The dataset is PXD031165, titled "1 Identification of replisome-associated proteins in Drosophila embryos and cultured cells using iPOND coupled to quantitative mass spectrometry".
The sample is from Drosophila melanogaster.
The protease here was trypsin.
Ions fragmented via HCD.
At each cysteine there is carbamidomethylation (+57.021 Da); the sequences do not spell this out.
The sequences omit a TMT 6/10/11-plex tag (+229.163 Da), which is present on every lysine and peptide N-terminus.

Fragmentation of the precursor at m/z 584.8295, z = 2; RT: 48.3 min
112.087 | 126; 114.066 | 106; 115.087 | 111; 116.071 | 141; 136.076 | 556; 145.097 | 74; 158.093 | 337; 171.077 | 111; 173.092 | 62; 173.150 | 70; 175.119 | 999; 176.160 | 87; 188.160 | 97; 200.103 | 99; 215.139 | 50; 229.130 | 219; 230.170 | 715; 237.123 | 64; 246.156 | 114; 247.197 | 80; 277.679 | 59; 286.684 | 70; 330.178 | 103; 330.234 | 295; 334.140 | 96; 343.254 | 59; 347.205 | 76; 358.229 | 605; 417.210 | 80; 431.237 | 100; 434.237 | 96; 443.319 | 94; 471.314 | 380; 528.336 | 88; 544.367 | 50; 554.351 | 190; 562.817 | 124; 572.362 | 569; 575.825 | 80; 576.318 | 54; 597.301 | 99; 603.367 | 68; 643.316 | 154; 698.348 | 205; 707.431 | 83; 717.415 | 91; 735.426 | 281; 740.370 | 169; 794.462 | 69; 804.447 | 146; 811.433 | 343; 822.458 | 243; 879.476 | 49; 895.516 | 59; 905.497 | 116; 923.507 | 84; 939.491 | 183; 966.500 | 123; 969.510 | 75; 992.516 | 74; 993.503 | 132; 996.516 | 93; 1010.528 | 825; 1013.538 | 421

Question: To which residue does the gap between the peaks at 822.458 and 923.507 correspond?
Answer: Gap 101.049: threonine (T), residue mass 101.048.

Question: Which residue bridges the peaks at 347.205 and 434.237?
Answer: Difference 87.032, in line with serine (S) (residue mass 87.032).

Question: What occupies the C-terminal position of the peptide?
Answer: It is arginine (R).

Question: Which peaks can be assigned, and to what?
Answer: 175.12 y1, 230.17 whole tag, 358.23 b1, 572.36 b3, 136.08 imm. Y, 471.31 b2, 811.43 y7, 158.09 y1-17, 330.23 a1, 735.43 b4, 822.46 b5, 229.13 y2-17, 698.35 y6, 554.35 b3-18, 804.45 b5-18, 112.09 imm. R-17, 905.50 b6-18, 246.16 y2, 330.18 y3-17, 597.30 y5, 434.24 y4, 443.32 a2, 717.42 b4-18, 923.51 b6, 707.43 a4, 417.21 y4-17, 575.83 parent-18(2+), 347.21 y3, 145.10 TA-28 internal, 794.46 a5, 173.09 TA internal, 895.52 a6, 576.32 parent-17(2+), 215.14 LT internal, 544.37 a3

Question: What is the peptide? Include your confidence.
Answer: QLTYSTAR (confidence 99%)

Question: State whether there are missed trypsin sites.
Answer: The peptide contains none.